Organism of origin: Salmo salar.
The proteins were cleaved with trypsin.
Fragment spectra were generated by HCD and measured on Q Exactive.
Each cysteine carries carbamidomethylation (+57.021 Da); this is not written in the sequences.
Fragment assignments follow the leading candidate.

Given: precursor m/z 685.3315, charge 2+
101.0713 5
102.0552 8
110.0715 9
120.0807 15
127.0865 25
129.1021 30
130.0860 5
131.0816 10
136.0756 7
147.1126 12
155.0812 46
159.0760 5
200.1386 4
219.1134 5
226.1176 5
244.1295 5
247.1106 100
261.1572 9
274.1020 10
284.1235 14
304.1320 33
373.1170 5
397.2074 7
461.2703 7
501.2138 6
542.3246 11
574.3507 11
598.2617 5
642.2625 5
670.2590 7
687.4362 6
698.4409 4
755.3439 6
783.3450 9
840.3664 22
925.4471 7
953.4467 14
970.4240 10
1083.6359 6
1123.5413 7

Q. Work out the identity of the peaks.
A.
247.1106  y2+ +PM
304.1320  y3+ +G
159.0760  b2+ +SA
274.1020  b3+ +D
670.2590  b6+ +MQH
783.3450  b7+ +L
840.3664  b8+ +G
953.4467  b9+ +I
1123.5413  b11+ +LG
131.0816  a2+
642.2625  a6+
755.3439  a7+
925.4471  a9+
127.0865  internal-GP-CO
155.0812  internal-GP
101.0713  imm. Q
110.0715  imm. H

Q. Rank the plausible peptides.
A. SADMQHLGILGPM
Chance of being right: 99%
Could also be: -

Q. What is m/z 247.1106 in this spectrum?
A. Ion: y2+. m/z: 247.1106. Corresponds to the last 2 residues (PM), charge 1+.

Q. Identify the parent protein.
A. ferroxidase (cp, A0A1S3KL83), residues 853 to 865.